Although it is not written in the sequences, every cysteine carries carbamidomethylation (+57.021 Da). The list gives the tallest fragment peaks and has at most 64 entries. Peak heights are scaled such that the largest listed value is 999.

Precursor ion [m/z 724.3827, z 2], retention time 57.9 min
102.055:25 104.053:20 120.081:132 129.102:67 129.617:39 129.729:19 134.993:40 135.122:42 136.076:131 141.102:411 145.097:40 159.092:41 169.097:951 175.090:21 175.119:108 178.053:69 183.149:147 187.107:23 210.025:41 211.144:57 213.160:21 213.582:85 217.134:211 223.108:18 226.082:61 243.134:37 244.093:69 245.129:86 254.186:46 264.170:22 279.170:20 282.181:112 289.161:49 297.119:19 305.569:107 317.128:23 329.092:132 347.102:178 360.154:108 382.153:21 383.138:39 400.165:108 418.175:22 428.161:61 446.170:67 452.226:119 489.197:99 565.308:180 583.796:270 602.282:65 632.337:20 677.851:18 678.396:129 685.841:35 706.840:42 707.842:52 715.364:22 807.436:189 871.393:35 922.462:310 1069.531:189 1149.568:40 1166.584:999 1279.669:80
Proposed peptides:
1. APIPFDEILYNR: 99%
Modified residues: none; Elemental formula: C68H102N16O19; Theoretical neutral mass: 1446.7507 Da; Precursor error: +0.1 ppm; Explained intensity: 76%; Bond coverage: 10 of 11; Source protein: Collagen alpha-1(X) chain (Col10a1, Q05306); Position in protein: 567-578; Termini: one end was not made by the enzyme; Order not shown by the fragments: A1-P2
Peaks accounted for: 102.06 imm. E | 120.08 imm. F | 136.08 imm. Y | 141.10 a2 | 169.10 b2 | 175.12 y1 | 183.15 int(PI-CO) | 211.14 int(PI) | 217.13 int(PF-CO) | 243.13 int(EI) | 245.13 int(PF) | 254.19 a3 | 264.17 b3-H2O | 282.18 b3 | 289.16 y2 | 360.15 int(PFD) | 452.23 y3 | 489.20 int(PFDE) | 565.31 y4 | 583.80 y9++ | 602.28 int(PFDEI) | 678.40 y5 | 715.36 int(PFDEIL) | 807.44 y6 | 922.46 y7 | 1069.53 y8 | 1149.57 y9-NH3 | 1166.58 y9 | 1279.67 y10

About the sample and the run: Organism(s): Mus musculus. The sample: treatment: pulsed SILAC heavy lysine diet. The peptides come from proteins digested with trypsin. Fragment ions were generated by HCD.